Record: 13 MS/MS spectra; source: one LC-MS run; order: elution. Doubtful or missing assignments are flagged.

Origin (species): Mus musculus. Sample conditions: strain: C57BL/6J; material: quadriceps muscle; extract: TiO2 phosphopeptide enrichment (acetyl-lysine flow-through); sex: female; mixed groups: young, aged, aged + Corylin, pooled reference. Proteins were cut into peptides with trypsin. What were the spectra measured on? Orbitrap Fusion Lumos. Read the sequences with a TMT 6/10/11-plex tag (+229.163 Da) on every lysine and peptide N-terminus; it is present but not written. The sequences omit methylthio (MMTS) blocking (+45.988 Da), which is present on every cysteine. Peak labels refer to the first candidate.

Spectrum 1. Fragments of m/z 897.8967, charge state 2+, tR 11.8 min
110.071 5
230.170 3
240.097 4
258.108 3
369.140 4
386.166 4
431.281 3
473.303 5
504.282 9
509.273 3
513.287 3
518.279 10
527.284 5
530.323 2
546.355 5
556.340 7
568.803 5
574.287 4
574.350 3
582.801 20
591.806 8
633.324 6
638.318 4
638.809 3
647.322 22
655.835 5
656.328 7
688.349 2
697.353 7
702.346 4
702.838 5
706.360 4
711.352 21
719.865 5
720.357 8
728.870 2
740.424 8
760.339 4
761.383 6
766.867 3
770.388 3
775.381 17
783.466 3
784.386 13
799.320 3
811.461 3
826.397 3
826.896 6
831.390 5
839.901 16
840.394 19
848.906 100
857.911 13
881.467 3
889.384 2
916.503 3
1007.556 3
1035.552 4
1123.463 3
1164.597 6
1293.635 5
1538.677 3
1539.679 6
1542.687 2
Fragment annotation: 799.320 (y6) | 473.303 (b2 +SR) | 574.350 (b3 +T) | 760.339 (b11^2) | 258.108 (y2-H2O) | 386.166 (y3-H2O) | 1123.463 (y10-H3PO4) | 556.340 (b3-H2O) | 740.424 (b5-H3PO4) | 811.461 (b6-H3PO4) | 1035.552 (b8-H3PO4) | 518.279 (b8-H3PO4^2) | 1164.597 (b9-H3PO4) | 582.801 (b9-H3PO4^2) | 1293.635 (b10-H3PO4) | 647.322 (b10-H3PO4^2) | 711.352 (b11-H3PO4^2) | 775.381 (b12-H3PO4^2) | 546.355 (a3) | 848.906 (p-H3PO4^2) | 889.384 (p-NH3^2) | 110.071 (immonium H) | 230.170 (whole tag)
Proposed sequence: SRTPS(ph)ASHEEQQE
Probability correct: 75%
Not ruled out: SRTPSAS(ph)HEEQQE (15%); SRT(ph)PSASHEEQQE (10%)

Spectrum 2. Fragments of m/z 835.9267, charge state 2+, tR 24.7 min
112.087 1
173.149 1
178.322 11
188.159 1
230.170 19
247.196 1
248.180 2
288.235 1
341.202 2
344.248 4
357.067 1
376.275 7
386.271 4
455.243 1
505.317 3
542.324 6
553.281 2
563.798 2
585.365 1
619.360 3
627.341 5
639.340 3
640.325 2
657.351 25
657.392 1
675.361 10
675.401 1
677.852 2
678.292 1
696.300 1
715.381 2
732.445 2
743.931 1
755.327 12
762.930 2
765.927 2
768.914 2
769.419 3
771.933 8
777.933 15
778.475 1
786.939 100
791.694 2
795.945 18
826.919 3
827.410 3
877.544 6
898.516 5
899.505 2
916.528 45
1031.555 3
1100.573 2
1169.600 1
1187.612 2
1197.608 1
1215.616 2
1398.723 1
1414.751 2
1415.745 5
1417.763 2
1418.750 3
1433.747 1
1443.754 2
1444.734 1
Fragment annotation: 376.275 (y1 +K) | 505.317 (y2 +E) | 619.360 (y3 +N) | 732.445 (y4 +L) | 916.528 (y6 +PS) | 1031.555 (y7 +D) | 386.271 (b1 +R) | 755.327 (b4 +SS(ph)D) | 898.516 (y6-H2O) | 899.505 (y6-NH3) | 1100.573 (y8-H3PO4) | 1187.612 (y9-H3PO4) | 542.324 (b3-H3PO4) | 657.351 (b4-H3PO4) | 1197.608 (b9-H3PO4) | 786.939 (p-H3PO4^2) | 826.919 (p-H2O^2) | 827.410 (p-NH3^2) | 112.087 (immonium R-NH3) | 230.170 (whole tag)
Proposed sequence: RSS(ph)DPSLNEK
Probability correct: 75%
Not ruled out: RS(ph)SDPSLNEK (20%)

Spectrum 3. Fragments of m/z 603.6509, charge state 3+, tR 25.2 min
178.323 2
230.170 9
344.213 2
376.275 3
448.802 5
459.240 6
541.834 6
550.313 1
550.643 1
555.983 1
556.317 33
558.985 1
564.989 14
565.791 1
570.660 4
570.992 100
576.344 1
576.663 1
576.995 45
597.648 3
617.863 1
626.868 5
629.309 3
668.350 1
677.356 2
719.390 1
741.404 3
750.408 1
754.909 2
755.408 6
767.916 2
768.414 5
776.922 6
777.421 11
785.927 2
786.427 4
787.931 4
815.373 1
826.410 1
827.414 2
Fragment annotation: 376.275 (y1 +K) | 448.802 (y3^2 +YK) | 541.834 (y5^2 +GE) | 344.213 (b1 +N) | 459.240 (b2 +D) | 576.344 (y6-H3PO4^2) | 626.868 (y7-H3PO4^2) | 629.309 (b4-H3PO4) | 815.373 (b6-H3PO4) | 668.350 (b8-H3PO4^2) | 570.992 (p-H3PO4^3) | 597.648 (p-H2O^3) | 230.170 (whole tag)
Proposed sequence: NDTS(ph)GEYKK
Probability correct: 95%

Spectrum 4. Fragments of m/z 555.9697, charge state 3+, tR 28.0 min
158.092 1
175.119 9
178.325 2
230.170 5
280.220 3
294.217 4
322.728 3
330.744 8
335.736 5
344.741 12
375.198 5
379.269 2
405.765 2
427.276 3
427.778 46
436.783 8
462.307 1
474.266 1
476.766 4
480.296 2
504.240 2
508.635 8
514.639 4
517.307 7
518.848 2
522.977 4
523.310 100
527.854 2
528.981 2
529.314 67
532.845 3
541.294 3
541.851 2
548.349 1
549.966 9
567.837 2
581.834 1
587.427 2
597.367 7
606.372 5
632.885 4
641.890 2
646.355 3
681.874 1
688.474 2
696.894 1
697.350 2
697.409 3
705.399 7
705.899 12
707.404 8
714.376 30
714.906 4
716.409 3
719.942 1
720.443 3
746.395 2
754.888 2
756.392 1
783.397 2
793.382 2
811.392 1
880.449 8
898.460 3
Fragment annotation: 175.119 (y1 +R) | 375.198 (y3 +AE) | 504.240 (y4 +E) | 714.376 (y6 +PI) | 587.427 (b1 +K) | 294.217 (b1^2) | 688.474 (b2 +T) | 344.741 (b2^2) | 476.766 (b4^2 +PS(ph)) | 581.834 (b6^2 +PI) | 646.355 (b7^2 +E) | 681.874 (b8^2 +A) | 746.395 (b9^2 +E) | 158.092 (y1-NH3) | 697.350 (y6-NH3) | 783.397 (y7-H3PO4) | 880.449 (y8-H3PO4) | 335.736 (b2-H2O^2) | 427.778 (b4-H3PO4^2) | 532.845 (b6-H3PO4^2) | 597.367 (b7-H3PO4^2) | 632.885 (b8-H3PO4^2) | 697.409 (b9-H3PO4^2) | 523.310 (p-H3PO4^3) | 549.966 (p-H2O^3) | 230.170 (whole tag)
Proposed sequence: KTPS(ph)PIEAER
Probability correct: 90%
Not ruled out: KT(ph)PSPIEAER (5%)

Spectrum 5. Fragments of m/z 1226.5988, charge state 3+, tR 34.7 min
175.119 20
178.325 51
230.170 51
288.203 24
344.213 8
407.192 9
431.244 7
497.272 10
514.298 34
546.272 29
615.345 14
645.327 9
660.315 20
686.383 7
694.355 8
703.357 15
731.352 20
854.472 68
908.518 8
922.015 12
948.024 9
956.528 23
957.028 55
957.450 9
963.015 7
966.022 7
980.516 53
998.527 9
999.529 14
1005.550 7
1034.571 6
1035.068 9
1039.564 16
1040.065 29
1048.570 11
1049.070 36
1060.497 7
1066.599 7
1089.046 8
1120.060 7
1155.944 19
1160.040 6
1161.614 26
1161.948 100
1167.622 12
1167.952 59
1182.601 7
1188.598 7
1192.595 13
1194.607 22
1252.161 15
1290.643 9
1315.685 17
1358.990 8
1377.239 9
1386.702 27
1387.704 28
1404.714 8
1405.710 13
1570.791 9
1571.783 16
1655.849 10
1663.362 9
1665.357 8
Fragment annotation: 175.119 (y1 +R) | 288.203 (y2 +I) | 514.298 (y4 +PE) | 615.345 (y5 +T) | 686.383 (y6 +A) | 854.472 (y8 +PA) | 344.213 (b1 +N) | 431.244 (b2 +S) | 546.272 (b3 +D) | 660.315 (b4 +N) | 731.352 (b5 +A) | 957.450 (b7 +PE) | 922.015 (b11^2) | 1194.607 (b16^2) | 497.272 (y4-NH3) | 980.516 (y10-H3PO4) | 1192.595 (y12-H3PO4) | 645.327 (y13-H3PO4^2) | 1386.702 (y14-H3PO4) | 1570.791 (y16-H3PO4) | 956.528 (b12-H3PO4^2) | 1048.570 (b14-H3PO4^2) | 1089.046 (b14-NH3^2) | 703.357 (a5) | 407.192 (int(PPPD)) | 230.170 (whole tag) | 1387.704 (y14-H3PO4 13C) | 1571.783 (y16-H3PO4 13C)
Proposed sequence: NSDNAPEKGNKS(ph)PSPPPDGS(ph)PAATPEIR
Probability correct: 98%

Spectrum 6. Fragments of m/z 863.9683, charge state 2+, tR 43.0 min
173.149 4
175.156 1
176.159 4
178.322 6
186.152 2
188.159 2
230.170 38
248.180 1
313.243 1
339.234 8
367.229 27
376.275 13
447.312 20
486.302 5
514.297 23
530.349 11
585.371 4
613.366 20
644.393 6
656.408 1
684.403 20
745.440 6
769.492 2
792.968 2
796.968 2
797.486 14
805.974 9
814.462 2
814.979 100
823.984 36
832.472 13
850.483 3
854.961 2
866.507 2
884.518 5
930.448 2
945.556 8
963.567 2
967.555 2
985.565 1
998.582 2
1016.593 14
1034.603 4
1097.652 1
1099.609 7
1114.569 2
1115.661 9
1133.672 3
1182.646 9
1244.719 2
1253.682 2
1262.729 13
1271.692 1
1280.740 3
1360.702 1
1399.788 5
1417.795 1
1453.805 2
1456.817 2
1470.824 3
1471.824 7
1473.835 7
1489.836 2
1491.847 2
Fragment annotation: 376.275 (y1 +K) | 447.312 (y2 +A) | 930.448 (y6) | 1114.569 (y8 +AL) | 1360.702 (y10 +FV) | 367.229 (b1 +H) | 514.297 (b2 +F) | 613.366 (b3 +V) | 684.403 (b4 +A) | 797.486 (b5 +L) | 884.518 (b6 +S) | 985.565 (b7 +T) | 1099.609 (b8 +N) | 530.349 (y3-H3PO4) | 644.393 (y4-H3PO4) | 745.440 (y5-H3PO4) | 832.472 (y6-H3PO4) | 945.556 (y7-H3PO4) | 1016.593 (y8-H3PO4) | 1115.661 (y9-H3PO4) | 1262.729 (y10-H3PO4) | 866.507 (b6-H2O) | 967.555 (b7-H2O) | 1182.646 (b9-H3PO4) | 1253.682 (b10-H3PO4) | 339.234 (a1) | 486.302 (a2) | 585.371 (a3) | 656.408 (a4) | 769.492 (a5) | 814.979 (p-H3PO4^2) | 854.961 (p-H2O^2) | 230.170 (whole tag)
Proposed sequence: HFVALSTNT(ph)AK
Probability correct: 99%

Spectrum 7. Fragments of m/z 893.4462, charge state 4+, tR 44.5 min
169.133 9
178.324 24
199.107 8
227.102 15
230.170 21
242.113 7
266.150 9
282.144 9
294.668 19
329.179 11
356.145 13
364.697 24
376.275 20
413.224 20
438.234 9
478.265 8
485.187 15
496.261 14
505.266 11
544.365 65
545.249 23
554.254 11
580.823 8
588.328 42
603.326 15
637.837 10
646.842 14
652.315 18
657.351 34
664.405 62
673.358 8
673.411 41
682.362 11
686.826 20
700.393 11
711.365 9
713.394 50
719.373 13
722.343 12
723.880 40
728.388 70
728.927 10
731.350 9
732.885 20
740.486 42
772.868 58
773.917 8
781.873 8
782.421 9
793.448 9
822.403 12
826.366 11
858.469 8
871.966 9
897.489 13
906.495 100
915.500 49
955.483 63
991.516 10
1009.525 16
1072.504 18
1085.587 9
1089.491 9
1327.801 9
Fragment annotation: 376.275 (y1 +K) | 544.365 (y3 +PA) | 740.486 (y5 +PV) | 580.823 (y8^2 +PRS(ph)) | 713.394 (y11^2 +PPA) | 955.483 (y15^2) | 588.328 (b3 +RSD) | 294.668 (b3^2) | 826.366 (b5 +S(ph)A) | 554.254 (b8^2 +PPS) | 652.315 (b10^2 +PV) | 731.350 (b12^2 +SA) | 781.873 (b13^2 +T) | 1327.801 (y11-H3PO4) | 664.405 (y11-H3PO4^2) | 728.927 (y12-H3PO4^2) | 793.448 (y13-H3PO4^2) | 906.495 (y15-H3PO4^2) | 1085.587 (y19-H3PO4^2) | 657.351 (b4-H3PO4) | 329.179 (b4-H3PO4^2) | 728.388 (b5-H3PO4) | 364.697 (b5-H3PO4^2) | 413.224 (b6-H3PO4^2) | 1009.525 (b8-H3PO4) | 1089.491 (b8-H2O) | 505.266 (b8-H3PO4^2) | 545.249 (b8-H2O^2) | 603.326 (b10-H3PO4^2) | 646.842 (b11-H3PO4^2) | 686.826 (b11-H2O^2) | 682.362 (b12-H3PO4^2) | 722.343 (b12-H2O^2) | 732.885 (b13-H3PO4^2) | 772.868 (b13-H2O^2) | 782.421 (b14-H3PO4^2) | 822.403 (b14-H2O^2) | 199.107 (int(PE-CO)) | 227.102 (int(PE)) | 266.150 (int(APP)) | 282.144 (int(PPS)) | 356.145 (int(PEE)) | 478.265 (int(PPSPV)) | 485.187 (int(PEEE)) | 230.170 (whole tag)
Proposed sequence: RSDS(ph)APPSPVSATVPEEEPPAPRS(ph)PVPAK
Probability correct: 98%

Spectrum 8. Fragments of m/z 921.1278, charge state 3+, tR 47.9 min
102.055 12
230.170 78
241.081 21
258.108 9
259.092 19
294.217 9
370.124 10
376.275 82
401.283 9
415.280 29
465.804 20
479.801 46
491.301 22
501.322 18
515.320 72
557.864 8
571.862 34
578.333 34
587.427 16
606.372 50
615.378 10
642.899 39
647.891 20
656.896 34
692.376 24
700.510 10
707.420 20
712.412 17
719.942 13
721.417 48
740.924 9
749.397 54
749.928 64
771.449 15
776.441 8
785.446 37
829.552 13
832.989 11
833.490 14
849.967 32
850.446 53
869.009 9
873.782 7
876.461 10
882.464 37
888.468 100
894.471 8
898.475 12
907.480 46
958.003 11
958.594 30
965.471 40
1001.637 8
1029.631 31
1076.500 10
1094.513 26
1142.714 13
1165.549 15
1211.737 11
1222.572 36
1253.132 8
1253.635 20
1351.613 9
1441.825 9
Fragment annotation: 376.275 (y1 +K) | 491.301 (y2 +D) | 578.333 (y3 +S) | 692.376 (y4 +N) | 749.397 (y5 +G) | 850.446 (y6 +T) | 965.471 (y7 +D) | 1094.513 (y8 +E) | 1165.549 (y9 +A) | 1222.572 (y10 +G) | 1351.613 (y11 +E) | 587.427 (b1 +K) | 294.217 (b1^2) | 700.510 (b2 +L) | 829.552 (b3 +E) | 415.280 (b3^2) | 958.594 (b4 +E) | 479.801 (b4^2) | 1029.631 (b5 +A) | 515.320 (b5^2) | 1142.714 (b6 +L) | 571.862 (b6^2) | 1076.500 (y8-H2O) | 1211.737 (b7-H3PO4) | 606.372 (b7-H3PO4^2) | 656.896 (b8-H3PO4^2) | 1441.825 (b9-H3PO4) | 721.417 (b9-H3PO4^2) | 749.928 (b10-H3PO4^2) | 785.446 (b11-H3PO4^2) | 849.967 (b12-H3PO4^2) | 907.480 (b13-H3PO4^2) | 958.003 (b14-H3PO4^2) | 1001.637 (a5) | 888.468 (p-H3PO4^3) | 241.081 (int(EE-H2O)) | 258.108 (int(EGA)) | 259.092 (int(EE)) | 102.055 (immonium E) | 230.170 (whole tag)
Proposed sequence: KLEEALS(ph)TEGAEDTGNSDK
Probability correct: 90%
Not ruled out: KLEEALST(ph)EGAEDTGNSDK (10%)

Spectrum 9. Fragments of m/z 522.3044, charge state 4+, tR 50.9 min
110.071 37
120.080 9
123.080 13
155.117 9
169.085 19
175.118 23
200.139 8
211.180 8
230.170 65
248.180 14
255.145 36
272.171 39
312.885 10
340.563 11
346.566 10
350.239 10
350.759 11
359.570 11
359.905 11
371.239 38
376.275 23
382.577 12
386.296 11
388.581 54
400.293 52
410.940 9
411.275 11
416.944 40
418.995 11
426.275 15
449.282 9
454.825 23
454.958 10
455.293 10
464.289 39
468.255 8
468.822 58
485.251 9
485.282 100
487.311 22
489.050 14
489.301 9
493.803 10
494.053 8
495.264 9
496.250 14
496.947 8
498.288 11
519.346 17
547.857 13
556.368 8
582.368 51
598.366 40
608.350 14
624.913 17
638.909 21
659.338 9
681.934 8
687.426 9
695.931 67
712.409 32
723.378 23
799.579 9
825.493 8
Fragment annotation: 175.118 (y1 +R) | 272.171 (y2 +P) | 371.239 (y3 +V) | 485.282 (y4 +N) | 598.366 (y5 +I) | 712.409 (y6 +N) | 825.493 (y7 +L) | 350.759 (b2^2 +KL) | 799.579 (b3 +V) | 400.293 (b3^2) | 468.822 (b4^2 +H) | 312.885 (b4^3) | 519.346 (b5^2 +T) | 346.566 (b5^3) | 547.857 (b6^2 +G) | 496.947 (b9^3 +S(ph)LN) | 255.145 (y2-NH3) | 468.255 (y4-NH3) | 582.368 (b7-H3PO4^2) | 638.909 (b8-H3PO4^2) | 695.931 (b9-H3PO4^2) | 110.071 (immonium H) | 230.170 (whole tag)
Proposed sequence: KLVHTGS(ph)LNINVPR
Probability correct: 99%

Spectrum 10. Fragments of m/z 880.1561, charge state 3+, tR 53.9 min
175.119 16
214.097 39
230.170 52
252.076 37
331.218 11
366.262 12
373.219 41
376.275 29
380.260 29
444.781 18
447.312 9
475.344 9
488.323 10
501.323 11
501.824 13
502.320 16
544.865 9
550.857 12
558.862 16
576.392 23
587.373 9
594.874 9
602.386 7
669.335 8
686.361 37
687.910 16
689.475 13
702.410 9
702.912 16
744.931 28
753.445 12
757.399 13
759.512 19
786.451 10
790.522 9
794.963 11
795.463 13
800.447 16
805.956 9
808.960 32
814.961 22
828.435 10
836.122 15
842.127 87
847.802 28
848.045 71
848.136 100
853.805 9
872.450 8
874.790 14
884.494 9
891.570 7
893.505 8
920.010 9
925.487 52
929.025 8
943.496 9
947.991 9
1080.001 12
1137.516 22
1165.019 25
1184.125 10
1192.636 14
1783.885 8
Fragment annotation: 376.275 (y1 +K) | 475.344 (y2 +V) | 576.392 (y3 +T) | 689.475 (y4 +L) | 790.522 (y5 +T) | 891.570 (y6 +T) | 759.512 (b3 +AKT) | 380.260 (b3^2) | 444.781 (b4^2 +E) | 501.323 (b5^2 +I) | 550.857 (b6^2 +V) | 702.410 (b9^2 +STD) | 230.170 (whole tag) | 501.824 (b5^2 13C)
Proposed sequence: AKTEIVSTDY(ph)TTTLTVK
Probability correct: 85%
Not ruled out: AKTEIVSTDYT(ph)TTLTVK (5%)

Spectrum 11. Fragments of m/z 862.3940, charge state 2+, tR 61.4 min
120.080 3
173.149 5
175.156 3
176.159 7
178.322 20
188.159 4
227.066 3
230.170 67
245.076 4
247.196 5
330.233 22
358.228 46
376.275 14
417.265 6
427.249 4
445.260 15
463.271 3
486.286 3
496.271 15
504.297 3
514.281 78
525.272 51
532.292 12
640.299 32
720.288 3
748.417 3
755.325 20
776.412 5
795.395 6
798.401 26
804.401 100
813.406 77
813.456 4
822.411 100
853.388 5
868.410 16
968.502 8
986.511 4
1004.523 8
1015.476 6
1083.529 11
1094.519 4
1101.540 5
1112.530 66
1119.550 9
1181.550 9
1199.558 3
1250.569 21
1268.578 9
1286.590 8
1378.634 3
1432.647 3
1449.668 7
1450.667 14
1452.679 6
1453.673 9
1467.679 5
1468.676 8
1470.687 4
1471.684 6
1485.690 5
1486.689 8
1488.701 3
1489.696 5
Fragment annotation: 376.275 (y1 +K) | 525.272 (y2 +C) | 640.299 (y3 +D) | 755.325 (y4 +D) | 868.410 (y5 +L) | 1015.476 (y6 +F) | 1112.530 (y7 +P) | 358.228 (b1 +Q) | 445.260 (b2 +S) | 1094.519 (y7-H2O) | 1181.550 (y8-H3PO4) | 1268.578 (y9-H3PO4) | 427.249 (b2-H2O) | 514.281 (b3-H3PO4) | 986.511 (b7-H3PO4) | 1101.540 (b8-H3PO4) | 330.233 (a1) | 417.265 (a2) | 813.406 (p-H3PO4^2) | 853.388 (p-H2O^2) | 120.080 (immonium F) | 230.170 (whole tag)
Proposed sequence: QSS(ph)PFLDDCK
Probability correct: 99%

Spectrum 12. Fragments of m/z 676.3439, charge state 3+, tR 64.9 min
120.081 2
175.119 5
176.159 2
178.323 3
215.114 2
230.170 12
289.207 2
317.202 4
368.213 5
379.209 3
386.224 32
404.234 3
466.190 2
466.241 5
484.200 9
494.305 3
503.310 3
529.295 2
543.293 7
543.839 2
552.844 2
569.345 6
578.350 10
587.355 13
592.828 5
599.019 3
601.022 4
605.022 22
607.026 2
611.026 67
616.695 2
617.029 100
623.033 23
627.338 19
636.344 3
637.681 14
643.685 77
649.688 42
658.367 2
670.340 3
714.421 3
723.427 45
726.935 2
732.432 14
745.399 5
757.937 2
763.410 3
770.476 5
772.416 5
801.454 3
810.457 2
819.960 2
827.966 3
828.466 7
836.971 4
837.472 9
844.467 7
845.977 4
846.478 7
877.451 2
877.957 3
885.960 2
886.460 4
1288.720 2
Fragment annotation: 175.119 (y1 +R) | 379.209 (y3 +FG) | 466.241 (y4 +S) | 772.416 (y11^2) | 317.202 (b1 +S) | 484.200 (b2 +S(ph)) | 543.293 (b5^2 +PFK) | 592.828 (b6^2 +V) | 215.114 (y2-NH3) | 658.367 (y6-H2O) | 745.399 (y7-H3PO4) | 844.467 (y8-H3PO4) | 723.427 (y11-H3PO4^2) | 763.410 (y11-H2O^2) | 386.224 (b2-H3PO4) | 466.190 (b2-H2O) | 494.305 (b5-H3PO4^2) | 543.839 (b6-H3PO4^2) | 627.338 (b7-H3PO4^2) | 289.207 (a1) | 643.685 (p-H3PO4^3) | 670.340 (p-H2O^3) | 120.081 (immonium F) | 230.170 (whole tag)
Proposed sequence: SS(ph)PFKVS(ph)PLSFGR
Probability correct: 90%
Not ruled out: SS(ph)PFKVSPLS(ph)FGR (5%)

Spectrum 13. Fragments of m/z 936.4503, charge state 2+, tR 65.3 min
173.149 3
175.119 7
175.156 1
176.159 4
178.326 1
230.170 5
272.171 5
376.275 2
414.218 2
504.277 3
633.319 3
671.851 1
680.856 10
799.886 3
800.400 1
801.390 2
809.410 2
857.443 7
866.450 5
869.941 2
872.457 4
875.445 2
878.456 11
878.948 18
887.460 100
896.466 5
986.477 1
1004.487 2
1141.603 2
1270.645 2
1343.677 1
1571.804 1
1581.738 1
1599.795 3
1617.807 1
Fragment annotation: 175.119 (y1 +R) | 504.277 (y4 +ISE) | 633.319 (y5 +E) | 875.445 (y7 +LE) | 1004.487 (y8 +E) | 680.856 (y11^2 +LSR) | 986.477 (y8-H2O) | 1343.677 (y11-NH3) | 671.851 (y11-H2O^2) | 414.218 (b2-H3PO4) | 1141.603 (b8-H3PO4) | 1270.645 (b9-H3PO4) | 1599.795 (b12-H3PO4) | 800.400 (b12-H3PO4^2) | 887.460 (p-H3PO4^2) | 230.170 (whole tag)
Proposed sequence: S(ph)DLSRELEEISER
Probability correct: 98%